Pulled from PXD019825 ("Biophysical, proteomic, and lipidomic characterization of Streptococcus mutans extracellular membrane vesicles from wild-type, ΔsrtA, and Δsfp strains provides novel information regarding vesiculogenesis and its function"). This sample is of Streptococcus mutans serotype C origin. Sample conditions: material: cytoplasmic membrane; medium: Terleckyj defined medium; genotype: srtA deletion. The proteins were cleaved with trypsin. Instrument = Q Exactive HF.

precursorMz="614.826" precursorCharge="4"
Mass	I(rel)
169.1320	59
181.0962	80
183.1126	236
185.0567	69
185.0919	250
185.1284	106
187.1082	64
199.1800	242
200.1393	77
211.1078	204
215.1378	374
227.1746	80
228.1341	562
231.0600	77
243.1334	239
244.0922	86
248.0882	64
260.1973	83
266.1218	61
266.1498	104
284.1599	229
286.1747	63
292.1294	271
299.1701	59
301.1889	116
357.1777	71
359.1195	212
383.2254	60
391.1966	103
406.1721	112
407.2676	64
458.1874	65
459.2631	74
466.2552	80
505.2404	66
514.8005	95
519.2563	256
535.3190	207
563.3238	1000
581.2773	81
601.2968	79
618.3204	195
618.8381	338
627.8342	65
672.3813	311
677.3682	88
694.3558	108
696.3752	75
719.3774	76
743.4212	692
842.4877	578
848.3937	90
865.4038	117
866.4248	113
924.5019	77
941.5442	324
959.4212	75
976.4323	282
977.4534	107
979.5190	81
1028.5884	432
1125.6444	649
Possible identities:
#1 LNYQVDDQLLEPSVVAHQFLK, firm
PTMs: none | Elemental formula: C112H174N28O34 | Calculated mass: 2455.2747 Da | Explained intensity: 83% | Bonds covered: 16 of 20 | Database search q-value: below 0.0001 | Source protein: Osmoprotectant ABC transporter substrate-binding protein (IGS65_007395, A0AAX1K1X3) | Protein's organism: Streptococcus mutans
Ion assignments: 185.0919 [PS internal], 187.1082 [SV internal], 199.1800 [LL-28 internal], 200.1393 [a2], 211.1078 [b2-17], 215.1378 [LE-28 internal], 227.1746 [LL internal], 228.1341 [b2], 231.0600 [DD internal], 243.1334 [LE internal], 244.0922 [DQ internal], 260.1973 [y2], 266.1498 [PSV-18 internal], 284.1599 [PSV internal], 286.1747 [SVV internal], 292.1294 [YQ internal], 357.1777 [DQL internal], 359.1195 [DDQ internal], 383.2254 [PSVV internal], 391.1966 [b3], 406.1721 [NYQ internal], 407.2676 [y3], 458.1874 [QVDD internal], 505.2404 [NYQV internal], 514.8005 [y9^2], 519.2563 [b4], 535.3190 [y4], 563.3238 [y10^2], 601.2968 [b5-17], 618.3204 [b5], 618.8381 [y11-18^2], 627.8342 [y11^2], 672.3813 [y5], 743.4212 [y6], 842.4877 [y7], 848.3937 [b7], 941.5442 [y8], 959.4212 [b8-17], 976.4323 [b8], 1028.5884 [y9], 1125.6444 [y10]